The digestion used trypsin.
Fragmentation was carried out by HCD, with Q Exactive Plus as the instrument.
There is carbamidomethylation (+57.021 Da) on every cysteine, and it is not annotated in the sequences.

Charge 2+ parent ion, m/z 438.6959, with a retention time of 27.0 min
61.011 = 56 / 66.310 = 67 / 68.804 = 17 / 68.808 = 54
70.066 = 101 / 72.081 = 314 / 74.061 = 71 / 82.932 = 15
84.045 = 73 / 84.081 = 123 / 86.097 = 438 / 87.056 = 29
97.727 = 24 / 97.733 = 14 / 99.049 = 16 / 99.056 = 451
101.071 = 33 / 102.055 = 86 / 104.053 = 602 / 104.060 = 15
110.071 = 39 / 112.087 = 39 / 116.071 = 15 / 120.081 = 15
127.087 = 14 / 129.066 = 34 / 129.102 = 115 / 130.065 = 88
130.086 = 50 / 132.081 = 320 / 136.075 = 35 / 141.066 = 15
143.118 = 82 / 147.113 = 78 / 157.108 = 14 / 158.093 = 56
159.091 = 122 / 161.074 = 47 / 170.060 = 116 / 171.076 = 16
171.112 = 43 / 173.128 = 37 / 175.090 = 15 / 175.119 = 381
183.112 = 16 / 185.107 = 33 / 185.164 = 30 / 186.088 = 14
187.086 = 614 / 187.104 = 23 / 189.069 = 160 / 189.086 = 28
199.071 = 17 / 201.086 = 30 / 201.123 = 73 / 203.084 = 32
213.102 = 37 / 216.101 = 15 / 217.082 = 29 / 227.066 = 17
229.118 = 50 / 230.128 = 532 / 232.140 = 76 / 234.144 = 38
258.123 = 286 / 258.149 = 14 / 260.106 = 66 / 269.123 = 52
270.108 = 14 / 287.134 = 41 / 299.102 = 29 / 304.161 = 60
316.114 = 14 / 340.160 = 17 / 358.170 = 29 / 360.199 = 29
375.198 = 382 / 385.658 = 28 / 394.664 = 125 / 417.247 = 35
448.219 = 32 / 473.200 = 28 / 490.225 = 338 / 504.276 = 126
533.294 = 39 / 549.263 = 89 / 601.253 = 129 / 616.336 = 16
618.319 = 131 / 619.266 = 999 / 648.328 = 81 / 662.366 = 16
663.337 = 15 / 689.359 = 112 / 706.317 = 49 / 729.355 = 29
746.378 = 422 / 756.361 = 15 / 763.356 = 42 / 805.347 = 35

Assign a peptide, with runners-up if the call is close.
AWEDAER 0.99

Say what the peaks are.
84.045: immonium E-H2O
102.055: immonium E
112.087: immonium R-NH3
157.108: y1-H2O+
158.093: y1-NH3+
159.091: immonium W
175.119: y1+
230.128: a2+
258.123: b2+
287.134: y2-NH3+
304.161: y2+
316.114: internal-EDA
358.170: y3-NH3+
375.198: y3+
394.664: y6-NH3++
473.200: y4-NH3+
490.225: y4+
601.253: y5-H2O+
619.266: y5+
805.347: y6+
Looks chimeric with: MGANSLER/2 at m/z 439.21, with b2+ 189.069, b3+ 260.106, y3+ 417.247, y4+ 504.276, y5+ 618.319, y6+ 689.359, y7+ 746.378